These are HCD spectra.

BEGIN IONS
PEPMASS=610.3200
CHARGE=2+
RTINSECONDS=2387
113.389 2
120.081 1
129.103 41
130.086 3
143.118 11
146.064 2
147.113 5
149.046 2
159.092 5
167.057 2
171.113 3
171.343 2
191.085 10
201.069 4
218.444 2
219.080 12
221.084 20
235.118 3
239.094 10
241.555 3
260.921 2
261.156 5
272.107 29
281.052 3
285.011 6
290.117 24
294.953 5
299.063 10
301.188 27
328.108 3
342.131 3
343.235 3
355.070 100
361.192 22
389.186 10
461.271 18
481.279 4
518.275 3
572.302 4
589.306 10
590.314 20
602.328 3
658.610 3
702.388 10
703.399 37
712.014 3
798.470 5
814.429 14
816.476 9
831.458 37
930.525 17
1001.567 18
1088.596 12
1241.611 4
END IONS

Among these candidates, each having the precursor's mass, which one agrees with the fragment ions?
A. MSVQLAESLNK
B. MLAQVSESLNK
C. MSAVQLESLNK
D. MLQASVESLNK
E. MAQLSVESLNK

MSAVQLESLNK (C).

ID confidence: very high, 99%
Fragment annotation:
147.11 y1+
261.16 y2+
461.27 y4+
590.31 y5+
703.40 y6+
831.46 y7+
930.53 y8+
1001.57 y9+
1088.60 y10+
219.08 b2+
290.12 b3+
389.19 b4+
129.10 y1-H2O+
130.09 y1-NH3+
572.30 y5-H2O+
814.43 y7-NH3+
201.07 b2-H2O+
272.11 b3-H2O+
191.09 a2+
361.19 a4+
143.12 int(AV-CO)
171.11 int(AV)